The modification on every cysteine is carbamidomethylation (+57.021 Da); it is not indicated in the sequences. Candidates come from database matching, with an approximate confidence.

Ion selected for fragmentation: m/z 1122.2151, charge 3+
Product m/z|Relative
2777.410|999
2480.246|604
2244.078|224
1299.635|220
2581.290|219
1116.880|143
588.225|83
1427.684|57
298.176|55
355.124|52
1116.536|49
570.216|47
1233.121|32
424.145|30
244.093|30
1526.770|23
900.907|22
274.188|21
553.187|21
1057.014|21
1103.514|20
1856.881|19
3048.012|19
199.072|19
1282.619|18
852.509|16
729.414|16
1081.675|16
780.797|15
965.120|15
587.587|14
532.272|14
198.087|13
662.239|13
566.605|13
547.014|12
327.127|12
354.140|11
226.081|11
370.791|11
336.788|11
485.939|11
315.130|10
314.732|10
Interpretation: QDAGSEPVTPASLAALQSDVQPVGHDYVEEVR
Certainty: very likely
Other candidates: none found
Elemental formula: C144H226N40O53 | Precursor mass error: +0.5 ppm | Share of listed intensity explained: 82% | Backbone bonds with an ion: 12 of 31 | From protein: Zinc finger RNA-binding protein (Zfr, O88532) | Position in protein: 542-573 | Stretches of unproven order: Q1-D2, G4-E6, P7-V8, P10-L16, Q17-D19, P22-V23, G24-V28, V31-R32
Marked peaks:
mz,ion
226.08,b2-H2O
244.09,b2
274.19,y2
298.18,internal PVT
315.13,b3
354.14,b4-H2O
355.12,b4-NH3
532.27,y4
570.22,b6-H2O
588.23,b6
1103.51,y9
1116.54,p-NH3+++
1116.88,p-NH3+++ 13C
1282.62,y11-NH3
1299.64,y11
1427.68,y12
1526.77,y13
1856.88,y16
2480.25,y23
2581.29,y24
2777.41,y26

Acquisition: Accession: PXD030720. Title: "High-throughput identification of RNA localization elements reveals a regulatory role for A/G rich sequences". Sample from Mus musculus. Experimental condition: material: RNA pull-down eluate from differentiated neuronal cell lysate; extract: desthiobiotinylated RNA affinity purification. For digestion, trypsin was used. Acquisition was done on Q Exactive HF. Note that fragments of known charge are reported as if singly charged.